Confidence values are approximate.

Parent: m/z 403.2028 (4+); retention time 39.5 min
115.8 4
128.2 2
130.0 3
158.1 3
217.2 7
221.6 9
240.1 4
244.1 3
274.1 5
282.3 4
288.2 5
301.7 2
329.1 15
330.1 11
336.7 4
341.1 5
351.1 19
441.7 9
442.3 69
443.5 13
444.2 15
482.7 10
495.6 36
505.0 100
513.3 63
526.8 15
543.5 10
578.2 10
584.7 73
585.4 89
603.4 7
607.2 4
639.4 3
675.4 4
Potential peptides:
  GKEGWIHTVC[+57.0215]IN[-17.0265]GR (confidence 35%)
  something else (confidence 65%)
Peak assignments: y4 2+ (221.6) | y3 (329.1) | y6 2+ (351.1) | y4 (442.3) | y4 iso1 (443.5) | b9 2+ (505.0) | y9 2+ (526.8) | b10 2+ (584.7) | y11-H2O 2+ (639.4)

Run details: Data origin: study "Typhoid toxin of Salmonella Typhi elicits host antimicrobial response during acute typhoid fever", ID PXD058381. Origin (species): Homo sapiens. Recorded for this sample: material: blood plasma, immunodepleted of 14 abundant proteins. The protease used was trypsin. Acquisition: CID on LTQ Orbitrap Elite. The fragment scans are low resolution (about ±0.5 m/z).